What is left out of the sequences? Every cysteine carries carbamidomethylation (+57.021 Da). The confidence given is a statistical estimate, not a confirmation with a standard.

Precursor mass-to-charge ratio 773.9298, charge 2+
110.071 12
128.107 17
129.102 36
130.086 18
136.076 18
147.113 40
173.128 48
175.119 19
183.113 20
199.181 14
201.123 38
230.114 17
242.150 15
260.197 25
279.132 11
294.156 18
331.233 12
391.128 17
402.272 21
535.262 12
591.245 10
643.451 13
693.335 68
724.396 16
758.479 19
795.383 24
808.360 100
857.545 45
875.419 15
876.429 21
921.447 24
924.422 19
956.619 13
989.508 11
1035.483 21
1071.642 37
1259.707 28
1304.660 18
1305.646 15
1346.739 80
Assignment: VTSGMDVVDKIAALK [99%]
Modified residues: none; Formula: C67H119N17O22S; Precursor error: +0.9 ppm; Matched intensity: 52%; Bonds covered: 12 of 14; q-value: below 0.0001; Residues the ladder does not order: G4-M5, K10-I11
Fragment matches:
1346.739  y(13)
173.128  a(2)
857.545  y(8)
147.113  y(1)
201.123  b(2)
1071.642  y(10)
129.102  y(1)-H2O
1259.707  y(12)
260.197  y(2)
402.272  y(4)
183.113  b(2)-H2O
758.479  y(7)
130.086  y(1)-NH3
391.128  int SGMD
724.396  y(14) 2+
956.619  y(9)
643.451  y(6)
331.233  y(3)
591.245  b(6)

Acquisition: The biological material was derived from Nitrososphaera viennensis EN76. Sample details: strain: EN76; material: cells; treatment: copper limitation (TETA chelator); time: 13 days; extract: TRIzol protein extract. Proteolysis: trypsin. Run on Q Exactive Plus. Fragment m/z values are singly charged equivalents where a charge could be assigned, and as recorded otherwise.